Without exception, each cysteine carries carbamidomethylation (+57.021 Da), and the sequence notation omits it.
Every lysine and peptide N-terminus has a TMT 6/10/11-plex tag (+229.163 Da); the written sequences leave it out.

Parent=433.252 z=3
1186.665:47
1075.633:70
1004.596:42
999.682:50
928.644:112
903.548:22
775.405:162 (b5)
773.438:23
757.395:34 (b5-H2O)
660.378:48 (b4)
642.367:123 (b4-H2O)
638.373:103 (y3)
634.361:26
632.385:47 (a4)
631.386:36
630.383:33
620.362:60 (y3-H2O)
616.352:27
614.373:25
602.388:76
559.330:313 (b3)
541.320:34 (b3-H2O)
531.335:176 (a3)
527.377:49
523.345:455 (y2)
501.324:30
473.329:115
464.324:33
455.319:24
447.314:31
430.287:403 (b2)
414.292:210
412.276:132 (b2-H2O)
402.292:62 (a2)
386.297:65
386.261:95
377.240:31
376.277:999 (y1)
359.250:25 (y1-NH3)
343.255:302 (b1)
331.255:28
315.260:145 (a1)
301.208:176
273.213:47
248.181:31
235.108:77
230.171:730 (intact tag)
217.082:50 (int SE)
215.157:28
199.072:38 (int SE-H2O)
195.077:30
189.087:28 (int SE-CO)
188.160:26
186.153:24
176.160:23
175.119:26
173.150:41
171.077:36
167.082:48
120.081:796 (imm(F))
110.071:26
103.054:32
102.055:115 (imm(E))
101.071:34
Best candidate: LSETDFK - 0.99
Mods: only the fixed ones
Formula: C53[13C]8H98N10[15N]2O18
Monoisotopic mass: 1296.7331 Da
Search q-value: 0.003
Order taken from the database: none

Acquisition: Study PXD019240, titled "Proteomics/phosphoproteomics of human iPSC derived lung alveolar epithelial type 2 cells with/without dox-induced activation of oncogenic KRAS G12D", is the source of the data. Sample from Homo sapiens. Conditions of this sample: strain: iPSC line with NKX2-1 GFP and SFTPC tdTomato reporters; material: iPSC-derived alveolar epithelial type 2 cells; genotype: doxycycline-inducible KRAS G12D in AAVS1; extract: whole proteome; tmt mix: doxycycline vs vehicle. The proteins were cleaved with trypsin. The instrument in this experiment was Q Exactive HF-X. The software merged each recognised isotope cluster into one peak at charge 1.